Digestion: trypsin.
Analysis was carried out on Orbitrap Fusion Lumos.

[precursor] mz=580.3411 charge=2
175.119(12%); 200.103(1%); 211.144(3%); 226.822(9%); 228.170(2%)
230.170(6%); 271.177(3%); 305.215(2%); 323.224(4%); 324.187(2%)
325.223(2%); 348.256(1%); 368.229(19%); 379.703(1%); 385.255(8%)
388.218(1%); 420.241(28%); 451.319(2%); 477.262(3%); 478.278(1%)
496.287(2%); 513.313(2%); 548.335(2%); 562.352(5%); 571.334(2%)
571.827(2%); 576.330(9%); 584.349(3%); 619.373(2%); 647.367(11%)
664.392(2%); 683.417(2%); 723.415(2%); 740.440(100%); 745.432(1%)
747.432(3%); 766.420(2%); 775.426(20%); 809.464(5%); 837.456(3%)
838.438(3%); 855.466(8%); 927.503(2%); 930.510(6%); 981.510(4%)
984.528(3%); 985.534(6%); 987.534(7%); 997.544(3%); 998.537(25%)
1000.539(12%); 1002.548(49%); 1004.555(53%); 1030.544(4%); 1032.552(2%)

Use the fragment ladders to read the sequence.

Since the precursor at m/z 580.3411 has charge 2+, its neutral mass is 1158.668 Da.

With water plus a proton (19.018) as the starting point, the y ladder from the C-terminus reads:
y1 175.119: +156.101 = R
y3 385.255: +210.136 = a gap that could be L/I + P
y4 513.313: +128.058 = Q
y5 584.349: +71.036 = A
y6 683.417: +99.068 = V
y7 740.440: +57.023 = G
Difference between MH+ and the last y ion: 419.23 = possibly D, after taking off the terminal +304.21

b ions in order from the N-terminus, measured from a proton (1.007):
b1 420.241: +419.234 = possibly D, after taking off the terminal +304.21
b2 477.262: +57.021 = G
b3 576.330: +99.068 = V
b4 647.367: +71.037 = A
b5 775.426: +128.059 = Q
Whole peptide (MH+, less water) minus the last b ion: 366.24 = residues not identified by this step

So far the sequence reads <419.234>GVAQ<210.136>R, with masses in place of the unread parts.

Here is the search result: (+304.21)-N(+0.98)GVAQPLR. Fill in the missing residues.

The gap of 419.234 is (+304.21)-N(+0.98), calculated 419.234.
The gap of 210.136 is PL, calculated 210.137.
Whole peptide: calculated 1158.668 Da, measured 1158.668.

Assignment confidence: 0.99
Fragment matches: 740.440 is y(7) | 420.241 is b(1) | 775.426 is b(5) | 368.229 is y(3)-NH3 | 175.119 is y(1) | 647.367 is b(4) | 576.330 is b(3) | 385.255 is y(3) | 477.262 is b(2) | 747.432 is a(5) | 584.349 is y(5) | 211.144 is internal PL | 271.177 is y(2)-NH3 | 305.215 is tag ion | 548.335 is a(3) | 571.334 is precursor-H2O²⁺ | 496.287 is y(4)-NH3 | 619.373 is a(4) | 723.415 is y(7)-NH3 | 571.827 is precursor-NH3²⁺ | 513.313 is y(4) | 683.417 is y(6) | 200.103 is internal AQ